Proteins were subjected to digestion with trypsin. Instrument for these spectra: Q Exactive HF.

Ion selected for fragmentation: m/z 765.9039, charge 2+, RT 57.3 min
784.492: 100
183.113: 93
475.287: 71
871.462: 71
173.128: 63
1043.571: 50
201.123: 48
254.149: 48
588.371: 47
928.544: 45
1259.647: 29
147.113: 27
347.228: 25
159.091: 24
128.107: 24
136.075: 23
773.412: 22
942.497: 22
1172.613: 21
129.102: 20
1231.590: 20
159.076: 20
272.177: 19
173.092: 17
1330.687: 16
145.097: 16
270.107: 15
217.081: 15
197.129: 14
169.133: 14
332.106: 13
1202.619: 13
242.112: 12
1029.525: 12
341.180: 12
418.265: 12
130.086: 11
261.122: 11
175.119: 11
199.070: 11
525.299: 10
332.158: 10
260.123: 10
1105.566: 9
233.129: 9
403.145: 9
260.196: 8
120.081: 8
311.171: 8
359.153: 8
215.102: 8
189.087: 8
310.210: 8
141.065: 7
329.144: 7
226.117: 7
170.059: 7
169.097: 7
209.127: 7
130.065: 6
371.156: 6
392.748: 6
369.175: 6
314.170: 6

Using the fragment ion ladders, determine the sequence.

At charge 2+, a precursor m/z of 765.9039 gives a neutral mass of 1529.793 Da.

Start at 19.018 (water plus a proton) and follow the y series from the C-terminus:
y1 147.113: +128.095 = K
y2 260.196: +113.083 = L/I
y3 347.228: +87.032 = S
y4 418.265: +71.037 = A
y5 475.287: +57.022 = G
y6 588.371: +113.084 = L/I
y8 784.492: +196.121 = a gap that fits P + V (order open)
y10 928.544: +144.052 = a gap that fits G + S (order open)
y11 1043.571: +115.027 = D
y12 1172.613: +129.042 = E
y13 1259.647: +87.034 = S
y14 1330.687: +71.040 = A
Remaining mass between the last y ion and MH+: 200.11 = a gap that fits L/I + S, or T + V (order open)

Together the steps give <200.11>ASED<144.052><196.121>LGASLK, with each open stretch written as its mass. Leu and Ile weigh the same, so both are written L.

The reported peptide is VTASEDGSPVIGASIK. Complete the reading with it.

200.11 Da is VT, whose residues add up to 200.116.
144.052 Da is GS, whose residues add up to 144.053.
196.121 Da is PV, whose residues add up to 196.121.
The peptide's calculated mass is 1529.794 Da.

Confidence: high, 99%
Labelled peaks:
147.113  y(1) +K
260.196  y(2) +I
347.228  y(3) +S
418.265  y(4) +A
475.287  y(5) +G
588.371  y(6) +I
784.492  y(8) +PV
392.748  y(8)++
928.544  y(10) +GS
1043.571  y(11) +D
1172.613  y(12) +E
1259.647  y(13) +S
1330.687  y(14) +A
201.123  b(2) +VT
129.102  y(1)-H2O
130.086  y(1)-NH3
183.113  b(2)-H2O
254.149  b(3)-H2O
341.180  b(4)-H2O
173.128  a(2)
141.065  int. AS-H2O
145.097  int. TA-CO
159.076  int. AS
169.133  int. PV-CO
173.092  int. TA
189.087  int. SE-CO
197.129  int. PV
199.070  int. SE-H2O
217.081  int. SE
242.112  int. GSP
260.123  int. TAS
310.210  int. PVI
332.106  int. SED
403.145  int. ASED
525.299  int. PVIGAS